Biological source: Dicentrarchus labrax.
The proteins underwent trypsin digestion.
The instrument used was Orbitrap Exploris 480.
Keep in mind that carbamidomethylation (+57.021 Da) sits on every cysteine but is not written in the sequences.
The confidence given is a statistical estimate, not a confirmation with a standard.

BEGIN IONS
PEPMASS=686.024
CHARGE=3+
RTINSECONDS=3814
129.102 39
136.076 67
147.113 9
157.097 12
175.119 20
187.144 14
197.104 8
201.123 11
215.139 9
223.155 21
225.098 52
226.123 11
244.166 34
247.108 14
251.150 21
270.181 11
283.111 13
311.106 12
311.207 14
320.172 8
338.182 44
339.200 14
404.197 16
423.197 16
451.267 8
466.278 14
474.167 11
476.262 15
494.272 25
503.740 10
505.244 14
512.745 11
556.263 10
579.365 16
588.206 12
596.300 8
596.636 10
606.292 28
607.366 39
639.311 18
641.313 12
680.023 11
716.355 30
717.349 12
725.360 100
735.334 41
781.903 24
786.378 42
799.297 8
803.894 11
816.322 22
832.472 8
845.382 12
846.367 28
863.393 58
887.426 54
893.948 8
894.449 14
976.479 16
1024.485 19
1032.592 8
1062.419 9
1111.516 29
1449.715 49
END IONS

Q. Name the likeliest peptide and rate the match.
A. GVISHIPAGISHTFSFTER
Estimated confidence: very high

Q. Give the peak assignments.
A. 129.102 is a2, 157.097 is b2, 175.119 is y1, 197.104 is int(SH-CO), 201.123 is int(IS), 223.155 is int(HI-CO), 225.098 is int(SH), 251.150 is int(HI), 270.181 is b3, 320.172 is int(ISH-H2O), 338.182 is int(ISH), 339.200 is b4-H2O, 451.267 is int(ISHI), 466.278 is a5, 476.262 is b5-H2O, 494.272 is b5, 503.740 is y8-H2O++, 512.745 is y8++, 556.263 is y9++, 596.300 is y16+++, 596.636 is y16+++ M+1, 639.311 is y5, 641.313 is y11++, 680.023 is precursor-H2O+++, 716.355 is y13-H2O++, 725.360 is y13++, 781.903 is y14++, 786.378 is y6, 832.472 is b9, 887.426 is y7, 893.948 is y16++, 894.449 is y16++ M+1, 1024.485 is y8, 1032.592 is b11, 1111.516 is y9, 1449.715 is y13